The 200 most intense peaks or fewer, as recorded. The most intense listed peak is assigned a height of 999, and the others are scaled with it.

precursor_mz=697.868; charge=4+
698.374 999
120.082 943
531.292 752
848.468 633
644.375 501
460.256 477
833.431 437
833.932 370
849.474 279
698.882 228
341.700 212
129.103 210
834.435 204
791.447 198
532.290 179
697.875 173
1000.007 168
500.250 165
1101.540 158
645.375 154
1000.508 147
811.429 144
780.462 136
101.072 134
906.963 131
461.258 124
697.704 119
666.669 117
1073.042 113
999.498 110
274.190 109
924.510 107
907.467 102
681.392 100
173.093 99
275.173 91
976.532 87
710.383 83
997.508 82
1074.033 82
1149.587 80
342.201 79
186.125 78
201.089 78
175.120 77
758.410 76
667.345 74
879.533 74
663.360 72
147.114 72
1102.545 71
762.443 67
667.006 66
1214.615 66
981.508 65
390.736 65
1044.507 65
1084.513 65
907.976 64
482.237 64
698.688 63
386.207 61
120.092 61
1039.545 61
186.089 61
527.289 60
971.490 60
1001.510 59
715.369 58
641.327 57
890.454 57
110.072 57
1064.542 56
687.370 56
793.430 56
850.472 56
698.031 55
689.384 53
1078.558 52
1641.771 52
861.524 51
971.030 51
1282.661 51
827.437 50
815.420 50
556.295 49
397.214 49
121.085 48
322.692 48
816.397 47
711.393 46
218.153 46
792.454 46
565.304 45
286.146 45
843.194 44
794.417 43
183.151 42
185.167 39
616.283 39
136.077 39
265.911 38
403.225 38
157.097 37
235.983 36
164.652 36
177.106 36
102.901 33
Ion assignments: y(1) (175.120), y(2) (274.190), y(3) (403.225), y(4) (460.256), y(5) (531.292), y(6) (644.375), y(6)(2+) (322.692), y(7) (791.447), y(8) (848.468), y(9) (976.532), b(2) (201.089), b(4) (386.207), b(5) (500.250), b(7) (710.383), b(8) (811.429), b(9) (924.510), b(10) (1039.545), b(13)(2+) (663.360), b(17)(2+) (833.431), b(18)(2+) (906.963), b(20)(2+) (999.498), b(20)(3+) (666.669), b(21)(2+) (1073.042), b(5)-H2O (482.237), b(8)-H2O (793.430), b(8)-NH3 (794.417), b(8)-H2O(2+) (397.214), b(21)-NH3(2+) (1064.542), a(2) (173.093), int QG (186.089), int GK (186.125), imm(Q) (101.072), imm(F) (120.082), imm(F) iso1 (121.085), y(4) iso1 (461.258), y(5) iso1 (532.290), y(6) iso1 (645.375), b(20)(3+) iso1 (667.006), b(20)(3+) iso2 (667.345), y(7) iso1 (792.454), b(17)(2+) iso1 (833.932), b(17)(2+) iso2 (834.435), y(8) iso1 (849.474), y(8) iso2 (850.472), b(18)(2+) iso1 (907.467), b(18)(2+) iso2 (907.976), b(20)(2+) iso1 (1000.007), b(20)(2+) iso2 (1000.508)
Shortlist:
  AEGKNPLTIDSKAPAGDFQGFLAGEVR 99%
Mods: none | Calculated monoisotopic mass: 2787.4192 Da | Matched intensity: 61% | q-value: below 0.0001 | From protein: Pyruvate:ferredoxin oxidoreductase (nifJ, A0A4P6HK05) | Location: 1106-1132 | Neutral mass: 2787.443 Da | Stretches of unproven order: A1-E2, G3-K4, P6-L7, S11-A13, P14-D17

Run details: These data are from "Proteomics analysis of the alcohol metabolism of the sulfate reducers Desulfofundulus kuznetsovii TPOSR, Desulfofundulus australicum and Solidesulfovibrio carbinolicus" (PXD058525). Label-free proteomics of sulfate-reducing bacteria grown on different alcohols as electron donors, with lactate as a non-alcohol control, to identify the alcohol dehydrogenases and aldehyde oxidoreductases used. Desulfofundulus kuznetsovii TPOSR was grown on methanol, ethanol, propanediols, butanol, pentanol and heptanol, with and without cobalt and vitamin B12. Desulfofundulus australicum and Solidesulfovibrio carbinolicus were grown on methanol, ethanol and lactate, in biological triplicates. enzyme=trypsin. The instrument was Orbitrap Exploris 480, and the fragmentation method was HCD.